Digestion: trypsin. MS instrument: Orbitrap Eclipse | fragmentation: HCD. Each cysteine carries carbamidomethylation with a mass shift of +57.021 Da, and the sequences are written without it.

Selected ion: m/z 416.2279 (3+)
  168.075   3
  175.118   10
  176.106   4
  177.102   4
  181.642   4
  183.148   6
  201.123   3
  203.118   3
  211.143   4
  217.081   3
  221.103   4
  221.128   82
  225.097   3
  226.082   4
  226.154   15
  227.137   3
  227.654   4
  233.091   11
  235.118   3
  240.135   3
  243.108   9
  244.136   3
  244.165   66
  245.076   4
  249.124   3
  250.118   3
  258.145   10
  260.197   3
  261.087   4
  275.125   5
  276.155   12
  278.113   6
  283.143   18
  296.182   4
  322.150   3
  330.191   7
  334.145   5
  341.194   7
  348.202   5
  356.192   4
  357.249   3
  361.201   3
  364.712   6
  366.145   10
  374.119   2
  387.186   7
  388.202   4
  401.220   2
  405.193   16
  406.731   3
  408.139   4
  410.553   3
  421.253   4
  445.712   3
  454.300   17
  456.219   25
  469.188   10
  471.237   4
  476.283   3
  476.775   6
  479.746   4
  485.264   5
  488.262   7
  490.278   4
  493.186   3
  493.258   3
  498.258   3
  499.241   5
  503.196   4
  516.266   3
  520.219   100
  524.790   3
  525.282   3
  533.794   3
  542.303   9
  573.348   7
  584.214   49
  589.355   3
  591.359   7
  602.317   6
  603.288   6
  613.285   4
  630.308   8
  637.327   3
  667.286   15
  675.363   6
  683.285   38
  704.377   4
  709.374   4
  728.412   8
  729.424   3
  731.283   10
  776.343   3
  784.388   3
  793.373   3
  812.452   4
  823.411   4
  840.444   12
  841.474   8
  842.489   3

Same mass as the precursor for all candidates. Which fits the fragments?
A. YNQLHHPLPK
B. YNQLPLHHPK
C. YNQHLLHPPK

Option A. Matching the b and y ions to the spectrum gives 13 for A, 6 for B and 6 for C.

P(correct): 99%
Assigned peaks:
- 226.154: y2-H2O+
- 227.137: y2-NH3+
- 227.654: y4++
- 244.165: y2+
- 250.118: a2+
- 261.087: b2-NH3+
- 278.113: b2+
- 296.182: y5++
- 357.249: y3+
- 364.712: y6++
- 410.553: p-NH3+++
- 421.253: y7++
- 445.712: b7++
- 454.300: y4+
- 476.775: y8-NH3++
- 493.258: b8-H2O++
- 533.794: y9-NH3++
- 542.303: y9++
- 591.359: y5+
- 728.412: y6+
- 776.343: b6-NH3+
- 793.373: b6+